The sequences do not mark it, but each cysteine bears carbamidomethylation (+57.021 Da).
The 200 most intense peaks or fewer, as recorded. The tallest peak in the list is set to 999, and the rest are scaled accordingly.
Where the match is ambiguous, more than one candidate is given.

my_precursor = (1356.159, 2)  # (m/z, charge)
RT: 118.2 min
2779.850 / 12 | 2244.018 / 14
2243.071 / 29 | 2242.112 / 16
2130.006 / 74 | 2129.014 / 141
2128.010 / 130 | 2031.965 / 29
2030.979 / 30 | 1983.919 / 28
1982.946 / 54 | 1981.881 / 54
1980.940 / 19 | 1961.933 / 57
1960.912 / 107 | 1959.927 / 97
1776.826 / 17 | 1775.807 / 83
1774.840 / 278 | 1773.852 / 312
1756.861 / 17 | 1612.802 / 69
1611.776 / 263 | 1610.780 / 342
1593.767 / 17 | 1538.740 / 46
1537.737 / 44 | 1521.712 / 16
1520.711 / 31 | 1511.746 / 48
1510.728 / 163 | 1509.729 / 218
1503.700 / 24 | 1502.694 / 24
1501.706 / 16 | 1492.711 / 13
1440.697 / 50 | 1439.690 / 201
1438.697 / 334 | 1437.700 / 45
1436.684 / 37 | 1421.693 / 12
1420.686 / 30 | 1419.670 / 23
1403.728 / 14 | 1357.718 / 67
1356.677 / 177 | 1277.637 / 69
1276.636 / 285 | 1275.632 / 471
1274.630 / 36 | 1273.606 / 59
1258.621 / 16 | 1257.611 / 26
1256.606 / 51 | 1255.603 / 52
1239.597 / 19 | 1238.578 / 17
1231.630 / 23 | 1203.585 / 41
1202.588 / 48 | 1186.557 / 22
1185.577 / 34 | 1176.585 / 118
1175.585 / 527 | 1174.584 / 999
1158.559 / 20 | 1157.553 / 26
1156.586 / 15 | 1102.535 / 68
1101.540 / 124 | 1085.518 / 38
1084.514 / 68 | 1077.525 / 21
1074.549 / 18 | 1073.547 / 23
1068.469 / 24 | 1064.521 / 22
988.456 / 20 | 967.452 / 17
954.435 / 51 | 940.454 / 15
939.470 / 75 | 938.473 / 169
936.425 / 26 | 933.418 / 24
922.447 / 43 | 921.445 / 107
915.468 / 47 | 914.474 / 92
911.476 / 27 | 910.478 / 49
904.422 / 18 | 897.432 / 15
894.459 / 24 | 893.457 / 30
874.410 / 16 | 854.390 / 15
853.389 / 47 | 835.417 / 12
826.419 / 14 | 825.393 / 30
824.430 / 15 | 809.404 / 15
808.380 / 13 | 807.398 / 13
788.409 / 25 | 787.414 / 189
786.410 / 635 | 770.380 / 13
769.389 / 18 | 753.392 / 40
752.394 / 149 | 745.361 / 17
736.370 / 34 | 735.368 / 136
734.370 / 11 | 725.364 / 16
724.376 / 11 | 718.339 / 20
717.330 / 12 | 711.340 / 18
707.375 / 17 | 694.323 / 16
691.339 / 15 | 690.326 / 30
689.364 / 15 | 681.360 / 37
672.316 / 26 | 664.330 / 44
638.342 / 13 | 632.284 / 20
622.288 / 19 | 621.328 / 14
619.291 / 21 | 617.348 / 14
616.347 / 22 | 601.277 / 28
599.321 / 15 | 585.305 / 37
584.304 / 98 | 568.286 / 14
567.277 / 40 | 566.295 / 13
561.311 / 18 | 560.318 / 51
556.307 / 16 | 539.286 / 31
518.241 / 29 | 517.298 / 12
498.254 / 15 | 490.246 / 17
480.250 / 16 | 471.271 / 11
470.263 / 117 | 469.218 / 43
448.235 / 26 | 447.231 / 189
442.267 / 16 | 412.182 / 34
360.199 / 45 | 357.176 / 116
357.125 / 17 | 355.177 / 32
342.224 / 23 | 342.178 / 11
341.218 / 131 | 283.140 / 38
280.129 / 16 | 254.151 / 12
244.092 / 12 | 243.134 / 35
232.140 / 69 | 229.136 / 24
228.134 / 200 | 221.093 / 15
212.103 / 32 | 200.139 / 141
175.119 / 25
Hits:
- NILENPAWYTAYTPYQPEISQGR [secure]
Mods: none | Chemical formula: C124H179N31O38 | Bonds covered: 21 of 22 | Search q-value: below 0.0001 | Stretches of unproven order: N1-I2
Fragment assignments: 175.119 is y1; 200.139 is a2; 212.103 is NP internal; 228.134 is b2; 229.136 is b2 isotope; 232.140 is y2; 243.134 is LE internal; 244.092 is EN internal; 283.140 is NPA internal; 341.218 is b3; 342.224 is b3 isotope; 355.177 is PAW internal; 357.176 is LEN internal; 360.199 is y3; 412.182 is ENPA internal; 442.267 is a4; 447.231 is y4; 448.235 is y4 isotope; 469.218 is NPAW internal; 470.263 is b4; 518.241 is PAWY internal; 556.307 is a5; 560.318 is y5; 566.295 is b5-H2O; 567.277 is b5-NH3; 584.304 is b5; 585.305 is b5 isotope; 619.291 is PAWYT internal; 664.330 is b6-NH3; 681.360 is b6; 689.364 is y6; 690.326 is PAWYTA internal; 711.340 is y12-NH3^2+; 735.368 is b7-NH3; 736.370 is b7-NH3 isotope; 752.394 is b7; 753.392 is b7 isotope; 769.389 is y7-NH3; 786.410 is y7; 787.414 is y7 isotope; 897.432 is y8-NH3; 910.478 is a8; 911.476 is a8 isotope; 914.474 is y8; 921.445 is b8-NH3; 922.447 is b8-NH3 isotope; 938.473 is b8; 939.470 is b8 isotope; 1064.521 is y18^2+; 1073.547 is a9; 1074.549 is a9 isotope; 1077.525 is y9; 1084.514 is b9-NH3; 1085.518 is b9-NH3 isotope; 1101.540 is b9; 1102.535 is b9 isotope; 1156.586 is y10-H2O; 1157.553 is y10-NH3; 1158.559 is y10-NH3 isotope; 1174.584 is y10; 1175.585 is y10 isotope; 1176.585 is y10 2nd isotope; 1202.588 is b10; 1203.585 is b10 isotope; 1255.603 is b11-H2O; 1256.606 is b11-H2O isotope; 1257.611 is b11-H2O 2nd isotope; 1258.621 is b11-H2O 3rd isotope; 1273.606 is b11; 1275.632 is y11; 1276.636 is y11 isotope; 1277.637 is y11 2nd isotope; 1419.670 is b12-NH3; 1420.686 is y12-H2O; 1421.693 is y12-H2O isotope; 1436.684 is b12; 1438.697 is y12; 1439.690 is y12 isotope; 1440.697 is y12 2nd isotope; 1492.711 is y13-NH3; 1509.729 is y13; 1510.728 is y13 isotope; 1520.711 is b13-NH3; 1521.712 is b13-NH3 isotope; 1537.737 is b13; 1538.740 is b13 isotope; 1593.767 is y14-NH3; 1610.780 is y14; 1611.776 is y14 isotope; 1773.852 is y15; 1959.927 is y16; 2030.979 is y17; 2128.010 is y18; 2129.014 is y18 isotope; 2130.006 is y18 2nd isotope

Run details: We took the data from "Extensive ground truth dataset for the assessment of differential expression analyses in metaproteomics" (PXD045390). The proteins were cleaved with trypsin. MS instrument: Orbitrap Exploris 480 | fragmentation: HCD.